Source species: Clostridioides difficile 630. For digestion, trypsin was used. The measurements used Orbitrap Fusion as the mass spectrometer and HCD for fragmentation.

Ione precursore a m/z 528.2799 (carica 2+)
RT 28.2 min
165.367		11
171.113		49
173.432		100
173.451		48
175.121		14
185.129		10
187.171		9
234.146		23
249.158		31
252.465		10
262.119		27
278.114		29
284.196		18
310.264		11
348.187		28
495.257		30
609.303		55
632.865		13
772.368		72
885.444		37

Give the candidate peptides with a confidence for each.
GILYNFNSK
Chance of being right: 99%

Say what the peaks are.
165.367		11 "none"
171.113		49 "b2"
173.432		100 "none"
173.451		48 "none"
175.121		14 "none"
185.129		10 "none"
187.171		9 "none"
234.146		23 "y2"
249.158		31 "none"
252.465		10 "none"
262.119		27 "int NF"
278.114		29 "int YN"
284.196		18 "b3"
310.264		11 "none"
348.187		28 "y3"
495.257		30 "y4"
609.303		55 "y5"
632.865		13 "none"
772.368		72 "y6"
885.444		37 "y7"

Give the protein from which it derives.
ABC-type transport system, oligopeptide-family extracellular solute-binding protein (oppA, Q18A51), residues 275 to 283.

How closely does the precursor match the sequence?
Calc. m/z 528.2796, error +0.5 ppm.

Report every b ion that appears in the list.
b2 and b3.